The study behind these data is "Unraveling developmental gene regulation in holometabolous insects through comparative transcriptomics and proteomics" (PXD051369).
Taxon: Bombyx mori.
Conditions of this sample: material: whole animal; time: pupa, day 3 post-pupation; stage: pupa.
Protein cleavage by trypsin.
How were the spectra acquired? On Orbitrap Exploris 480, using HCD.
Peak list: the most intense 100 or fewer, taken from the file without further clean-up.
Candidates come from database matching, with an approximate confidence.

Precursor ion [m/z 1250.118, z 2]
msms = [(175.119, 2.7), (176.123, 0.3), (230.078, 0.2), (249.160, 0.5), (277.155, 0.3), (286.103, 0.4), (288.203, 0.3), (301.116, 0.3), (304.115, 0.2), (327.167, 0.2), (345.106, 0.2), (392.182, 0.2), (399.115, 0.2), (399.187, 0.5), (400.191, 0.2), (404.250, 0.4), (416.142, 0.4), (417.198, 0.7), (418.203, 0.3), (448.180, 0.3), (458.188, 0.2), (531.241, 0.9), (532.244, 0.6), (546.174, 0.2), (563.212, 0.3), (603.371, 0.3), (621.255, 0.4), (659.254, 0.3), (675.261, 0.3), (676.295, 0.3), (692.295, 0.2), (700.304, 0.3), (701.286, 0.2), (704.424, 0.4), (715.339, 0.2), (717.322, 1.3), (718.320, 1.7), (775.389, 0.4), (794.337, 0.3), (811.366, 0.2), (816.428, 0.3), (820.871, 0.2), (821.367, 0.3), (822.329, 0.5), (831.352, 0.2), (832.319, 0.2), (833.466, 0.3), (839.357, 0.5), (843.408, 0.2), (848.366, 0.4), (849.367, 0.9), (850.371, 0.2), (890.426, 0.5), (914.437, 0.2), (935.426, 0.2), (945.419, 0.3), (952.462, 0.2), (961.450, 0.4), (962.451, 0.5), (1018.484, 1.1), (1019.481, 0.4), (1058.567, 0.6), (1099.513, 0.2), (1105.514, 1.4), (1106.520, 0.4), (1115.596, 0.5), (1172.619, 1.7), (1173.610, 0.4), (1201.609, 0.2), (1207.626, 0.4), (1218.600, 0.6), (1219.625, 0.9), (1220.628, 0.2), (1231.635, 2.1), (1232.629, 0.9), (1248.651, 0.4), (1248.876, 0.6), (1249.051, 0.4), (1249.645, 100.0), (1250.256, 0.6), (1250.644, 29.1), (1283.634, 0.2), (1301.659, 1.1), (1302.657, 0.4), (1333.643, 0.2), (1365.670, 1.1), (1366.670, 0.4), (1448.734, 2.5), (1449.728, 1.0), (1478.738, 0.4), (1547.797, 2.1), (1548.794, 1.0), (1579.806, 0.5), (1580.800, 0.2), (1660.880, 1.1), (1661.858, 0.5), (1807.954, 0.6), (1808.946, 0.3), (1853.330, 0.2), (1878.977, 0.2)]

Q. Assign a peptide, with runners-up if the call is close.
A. YLDNDAFIVFEGGPQETTELLK
Confidence: 99%

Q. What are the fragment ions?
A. 1448.734 = y13, 1547.797 = y14, 1172.619 = y11, 1301.659 = y12, 1660.880 = y15, 1449.728 = y13 isotope, 1548.794 = y14 isotope, 1058.567 = y9, 1807.954 = y16, 822.329 = b7-NH3, 839.357 = b7, 249.160 = a2, 1115.596 = y10, 1302.657 = y12 isotope, 621.255 = b5, 416.142 = internal DNDA, 704.424 = y6, 1808.946 = y16 isotope, 675.261 = b6-NH3, 833.466 = y7, 816.428 = y7-NH3, 301.116 = internal NDA, 277.155 = b2, 448.180 = internal NDAF, 603.371 = y5, 392.182 = b3, 345.106 = internal DND, 811.366 = a7, 692.295 = b6, 1878.977 = y17, 458.188 = internal LDND

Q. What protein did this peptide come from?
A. Aldehyde dehydrogenase domain-containing protein (692988, A0A8R2M378), residues 220 to 241.

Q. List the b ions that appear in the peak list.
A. b2, b3, b5, b6 and b7.